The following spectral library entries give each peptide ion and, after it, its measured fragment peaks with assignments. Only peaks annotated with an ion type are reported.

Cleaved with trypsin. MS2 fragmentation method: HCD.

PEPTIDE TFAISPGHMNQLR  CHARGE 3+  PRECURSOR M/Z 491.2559
101.071	12	immonium Q
104.053	6	immonium M
110.071	23	immonium H
120.081	32	immonium F
127.087	10	internal-PG-CO
155.082	2	internal-PG
157.097	5	internal-SP-CO
157.134	22	internal-AI-CO
173.129	23	internal-IS-CO
175.119	14	y1
185.093	3	internal-SP
185.129	12	internal-AI
191.118	3	internal-FA-CO
195.088	3	internal-GH
201.124	10	internal-IS
219.113	4	internal-FA
221.129	100	a2
242.114	3	internal-SPG
249.124	21	b2
272.161	3	internal-AIS
288.204	6	y2
292.141	4	internal-PGH
320.161	6	b3
379.174	2	internal-SPGH
399.706	30	y6²⁺
428.217	12	y7²⁺
468.230	3	y8-NH3²⁺
476.743	59	y8²⁺
511.256	2	y9-H2O²⁺
520.260	32	y9²⁺
530.305	13	y4
612.320	3	y11²⁺
661.346	28	y5
798.405	9	y6
855.427	20	y7
935.457	2	y8-NH3
952.479	27	y8
1039.512	17	y9
Chance of being right: 0.99

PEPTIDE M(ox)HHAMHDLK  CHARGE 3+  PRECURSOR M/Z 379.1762
104.053	10	immonium M
110.071	100	immonium H
129.102	65	y1-H2O
130.086	40	y1-NH3
147.113	56	y1
221.104	24	b2-CH4SO
242.187	5	y2-H2O
256.646	7	y4²⁺
260.197	36	y2
285.102	13	b2
312.627	9	b5²⁺
330.164	8	y8³⁺
346.164	5	internal-HHA
357.843	5	precursor-CH4SO³⁺
358.163	8	b3-CH4SO
366.177	4	internal-HDL
375.225	6	y3
381.153	7	b6²⁺
384.136	18	internal-MHD
422.160	11	b3
426.213	12	y7²⁺
429.200	7	b4-CH4SO
438.666	15	b7²⁺
455.172	10	internal-AMHD
493.198	10	b4
512.284	13	y4
624.238	8	b5
714.361	6	y6
Chance of being right: 0.98

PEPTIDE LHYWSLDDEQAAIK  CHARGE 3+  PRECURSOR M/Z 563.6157
101.071	14	immonium Q
102.055	32	immonium E
110.071	46	immonium H
129.103	40	y1-H2O
130.086	45	y1-NH3
136.076	32	immonium Y
147.113	66	y1
159.092	9	immonium W
173.129	31	internal-SL-CO
200.103	12	internal-QA
201.124	14	internal-SL
203.066	16	internal-DD-CO
223.155	15	a2
229.118	11	internal-LD
231.062	20	internal-DD
245.076	12	internal-DE
251.151	100	b2
260.198	28	y2
271.140	11	internal-QAA
301.129	12	internal-HY
331.234	26	y3
342.093	8	internal-DDE-H2O
350.149	9	internal-YW
360.104	13	internal-DDE
373.134	13	internal-DEQ
402.271	47	y4
414.214	96	b3
437.183	11	internal-YWS
444.175	11	internal-DEQA
513.304	21	y5-NH3
530.327	34	y5
572.296	8	a4
600.294	15	b4
641.366	10	y6-H2O
669.315	55	b5-H2O
687.325	58	b5
774.400	40	y7
800.410	12	b6
871.419	12	y8-H2O
889.424	45	y8
915.437	11	b7
1030.466	11	b8
Chance of being right: 0.99

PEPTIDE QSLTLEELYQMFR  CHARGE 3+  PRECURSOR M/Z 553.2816
101.071	19	a1
102.055	34	immonium E
104.053	7	immonium M
120.081	41	immonium F
136.076	100	immonium Y
173.129	6	internal-SL-CO
175.119	33	y1
187.144	7	internal-LT-CO
197.129	9	internal-LT-H2O
201.124	10	internal-SL
215.139	11	internal-LT
241.083	6	internal-EE-H2O
243.134	7	internal-LE
259.093	9	internal-EE
292.130	11	internal-YQ
305.161	14	y2-NH3
311.171	6	b3-H2O
322.188	23	y2
329.181	8	b3
412.219	9	b4-H2O
413.202	8	b4-NH3
430.228	8	b4
436.202	7	y3-NH3
453.228	35	y3
525.303	5	b5-H2O
563.278	8	y4-H2O
564.261	18	y4-NH3
581.287	50	y4
654.347	8	b6-H2O
744.350	69	y5
783.387	15	b7-H2O
801.401	6	b7
857.438	12	y6
986.486	9	y7
Chance of being right: 0.99